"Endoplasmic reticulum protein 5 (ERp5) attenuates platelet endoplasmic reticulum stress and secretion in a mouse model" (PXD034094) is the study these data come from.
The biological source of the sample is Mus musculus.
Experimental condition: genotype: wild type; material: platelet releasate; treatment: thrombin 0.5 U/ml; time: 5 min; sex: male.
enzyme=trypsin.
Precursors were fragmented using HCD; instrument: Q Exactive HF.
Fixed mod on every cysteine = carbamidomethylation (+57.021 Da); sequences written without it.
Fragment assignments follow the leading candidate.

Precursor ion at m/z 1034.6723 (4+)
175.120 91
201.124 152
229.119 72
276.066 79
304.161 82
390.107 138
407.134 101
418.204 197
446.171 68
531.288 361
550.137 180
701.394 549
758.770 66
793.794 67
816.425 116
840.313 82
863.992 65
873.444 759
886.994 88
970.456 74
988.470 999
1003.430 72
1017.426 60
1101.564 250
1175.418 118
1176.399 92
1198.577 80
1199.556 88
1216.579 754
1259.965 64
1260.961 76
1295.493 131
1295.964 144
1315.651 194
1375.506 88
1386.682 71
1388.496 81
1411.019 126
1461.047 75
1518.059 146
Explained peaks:
y1 175.120
y2 304.161
y3 418.204
y4 531.288
y6 701.394
y7 816.425
y8 873.444
y9 988.470
y10 1101.564
y11 1216.579
y12 1315.651
y13 1386.682
b2 276.066
b3 390.107
b4 550.137
b9 1175.418
b13(2+) 793.794
b22(2+) 1259.965
b22(3+) 840.313
b23(2+) 1295.493
b23(3+) 863.992
b24(2+) 1375.506
b25(2+) 1411.019
b27(2+) 1518.059
y9-H2O 970.456
y11-H2O 1198.577
y11-NH3 1199.556
int DI-CO 201.124
int DI 229.119
int CAVD 446.171
Call: CDNCPYNHNPDQADTDKN[Deamidated]GEGDACAVDIDGDGILNER (70%) / CDNCPYNHN[Deamidated]PDQADTDKNGEGDACAVDIDGDGILNER (10%) / CDNCPYN[Deamidated]HNPDQADTDKNGEGDACAVDIDGDGILNER (10%) / CDNCPYNHNPDQ[Deamidated]ADTDKNGEGDACAVDIDGDGILNER (5%)
Localization is not certain.
Protein match: Thrombospondin-1 (Thbs1, P35441)
Position in protein: 774-810
Neutral mass: 4134.660 Da